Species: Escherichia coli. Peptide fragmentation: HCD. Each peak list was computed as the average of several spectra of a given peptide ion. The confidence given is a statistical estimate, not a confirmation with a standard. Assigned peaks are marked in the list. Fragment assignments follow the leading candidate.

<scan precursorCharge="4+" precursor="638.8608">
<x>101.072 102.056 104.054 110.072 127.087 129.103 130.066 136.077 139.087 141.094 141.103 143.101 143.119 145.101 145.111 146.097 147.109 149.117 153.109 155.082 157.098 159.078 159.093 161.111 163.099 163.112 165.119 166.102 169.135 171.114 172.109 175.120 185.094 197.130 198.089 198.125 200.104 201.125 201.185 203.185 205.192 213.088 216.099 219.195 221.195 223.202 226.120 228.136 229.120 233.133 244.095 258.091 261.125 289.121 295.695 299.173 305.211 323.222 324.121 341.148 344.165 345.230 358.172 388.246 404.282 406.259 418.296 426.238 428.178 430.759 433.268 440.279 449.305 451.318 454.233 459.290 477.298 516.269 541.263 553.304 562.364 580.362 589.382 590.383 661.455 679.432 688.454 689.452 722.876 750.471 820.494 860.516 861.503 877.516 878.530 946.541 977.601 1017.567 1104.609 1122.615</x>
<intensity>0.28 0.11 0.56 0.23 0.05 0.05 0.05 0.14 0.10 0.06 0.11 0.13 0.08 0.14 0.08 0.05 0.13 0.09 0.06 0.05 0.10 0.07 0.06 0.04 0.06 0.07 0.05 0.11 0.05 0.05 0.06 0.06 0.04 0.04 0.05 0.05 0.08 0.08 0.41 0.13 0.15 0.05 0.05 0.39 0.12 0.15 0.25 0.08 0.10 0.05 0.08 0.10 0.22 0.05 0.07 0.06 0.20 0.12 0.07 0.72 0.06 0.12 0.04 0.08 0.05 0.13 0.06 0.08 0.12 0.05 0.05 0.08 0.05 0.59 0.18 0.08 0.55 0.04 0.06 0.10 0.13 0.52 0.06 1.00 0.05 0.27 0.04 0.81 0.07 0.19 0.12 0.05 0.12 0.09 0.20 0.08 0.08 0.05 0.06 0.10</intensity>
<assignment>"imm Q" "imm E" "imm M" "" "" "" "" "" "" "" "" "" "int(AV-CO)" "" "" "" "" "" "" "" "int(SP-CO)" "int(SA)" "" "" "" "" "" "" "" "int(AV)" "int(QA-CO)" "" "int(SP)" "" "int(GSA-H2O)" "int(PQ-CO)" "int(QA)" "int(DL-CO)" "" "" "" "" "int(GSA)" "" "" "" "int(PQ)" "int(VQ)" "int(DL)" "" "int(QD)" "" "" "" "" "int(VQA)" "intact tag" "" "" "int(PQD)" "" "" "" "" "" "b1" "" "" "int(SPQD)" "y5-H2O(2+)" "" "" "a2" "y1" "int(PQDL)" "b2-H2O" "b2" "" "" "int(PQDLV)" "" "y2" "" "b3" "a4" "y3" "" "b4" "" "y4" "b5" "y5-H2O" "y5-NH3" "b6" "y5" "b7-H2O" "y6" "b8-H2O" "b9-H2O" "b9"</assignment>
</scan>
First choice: (+304.21)-TALVMGSASPQDLVQAVEK(+304.21)
Match confidence: near certain
Formula: C97[13C]14H190N28[15N]2O35S
Monoisotopic mass: 2551.4141 Da
Share of listed intensity explained: 63%
Bond coverage: 13 of 18
Protein match: Copper-exporting P-type ATPase (copA, Q59385)
Residues: 138-156
Order not shown by the fragments: S7-S9, P10-L13